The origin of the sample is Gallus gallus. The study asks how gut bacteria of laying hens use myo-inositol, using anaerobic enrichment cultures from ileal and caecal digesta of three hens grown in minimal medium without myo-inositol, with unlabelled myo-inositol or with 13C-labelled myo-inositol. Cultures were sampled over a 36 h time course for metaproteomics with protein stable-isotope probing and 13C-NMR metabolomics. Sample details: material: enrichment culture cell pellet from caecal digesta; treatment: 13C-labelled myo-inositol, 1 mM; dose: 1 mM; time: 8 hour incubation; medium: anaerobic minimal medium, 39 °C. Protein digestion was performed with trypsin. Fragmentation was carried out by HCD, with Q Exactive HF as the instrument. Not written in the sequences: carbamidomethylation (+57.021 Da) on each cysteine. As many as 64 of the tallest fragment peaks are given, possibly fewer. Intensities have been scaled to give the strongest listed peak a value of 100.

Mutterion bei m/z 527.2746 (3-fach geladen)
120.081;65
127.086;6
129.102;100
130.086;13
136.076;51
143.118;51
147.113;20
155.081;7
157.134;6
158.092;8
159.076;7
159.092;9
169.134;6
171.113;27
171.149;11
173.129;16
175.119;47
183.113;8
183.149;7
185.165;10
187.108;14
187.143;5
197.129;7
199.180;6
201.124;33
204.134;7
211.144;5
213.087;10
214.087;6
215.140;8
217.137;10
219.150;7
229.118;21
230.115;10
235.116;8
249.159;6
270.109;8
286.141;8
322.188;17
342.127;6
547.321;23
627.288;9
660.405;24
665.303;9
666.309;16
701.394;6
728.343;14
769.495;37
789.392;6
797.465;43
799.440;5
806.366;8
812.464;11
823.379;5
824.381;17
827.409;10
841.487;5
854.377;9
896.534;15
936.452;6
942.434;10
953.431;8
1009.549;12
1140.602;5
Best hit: VADGPDEVHLSTIAR, probability 99%
PTMs: none | Chemical formula: C67H110N20O24 | Calculated mass: 1578.8002 Da | Error: +1.1 ppm | Explained intensity: 27% | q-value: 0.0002 | Stretches of unproven order: V1-A2, G4-P5, D6-E7, S11-A14
Peaks accounted for:
* 175.12 = y1
* 547.32 = y5
* 660.41 = y6
* 797.47 = y7
* 896.53 = y8
* 1140.60 = y10
* 171.11 = b2
* 286.14 = b3
* 158.09 = y1-NH3
* 143.12 = a2
* 270.11 = DGP internal
* 342.13 = PDE internal